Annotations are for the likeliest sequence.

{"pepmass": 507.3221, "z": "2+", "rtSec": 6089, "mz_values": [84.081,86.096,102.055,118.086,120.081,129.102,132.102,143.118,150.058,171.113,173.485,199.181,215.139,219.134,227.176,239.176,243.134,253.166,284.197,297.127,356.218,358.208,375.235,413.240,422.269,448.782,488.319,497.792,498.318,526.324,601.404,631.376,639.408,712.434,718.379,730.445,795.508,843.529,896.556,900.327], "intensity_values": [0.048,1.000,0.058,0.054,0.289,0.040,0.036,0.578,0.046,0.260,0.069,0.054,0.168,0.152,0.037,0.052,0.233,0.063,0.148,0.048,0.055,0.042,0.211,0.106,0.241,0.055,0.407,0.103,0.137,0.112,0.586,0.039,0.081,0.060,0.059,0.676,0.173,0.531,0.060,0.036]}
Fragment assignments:
  118.086 y1+
  219.134 y2+
  375.235 y3+
  488.319 y4+
  601.404 y5+
  730.445 y6+
  843.529 y7+
  422.269 y7++
  171.113 b2+
  284.197 b3+
  413.240 b4+
  526.324 b5+
  639.408 b6+
  795.508 b7+
  896.556 b8+
  448.782 b8++
  358.208 y3-NH3+
  712.434 y6-H2O+
  143.118 a2+
  498.318 p-H2O++
  199.181 int(IL-CO)
  215.139 int(LE-CO)
  227.176 int(IL)
  243.134 int(LE)
  356.218 int(ILE)
  86.096 imm(L/I)
  102.055 imm(E)
First choice: GILELLRTV
Conf.: 99%
Elemental formula: C46H84N12O13
Theoretical neutral mass: 1012.6281 Da
Explained intensity: 87%
Cleavages seen: 7 of 8
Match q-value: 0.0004
Protein match: Suppressor of fused homolog (SUFU, Q9UMX1)
Protein's organism: Homo sapiens
Precursor neutral mass: 1012.630 Da
Stretches of unproven order: G1-I2

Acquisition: Organism: Homo sapiens. Sample details: run type: fraction series; strain: SK-N-MC expressing HLA-A*02:01; material: cells; health: Ewing sarcoma; treatment: interferon gamma; dose: 100 IU/mL; time: 24 h; extract: HLA class I peptides (bb7.2 immunoprecipitation); fraction: 8. Protease treatment was omitted before the peptides were measured. Acquired on Orbitrap Fusion with HCD.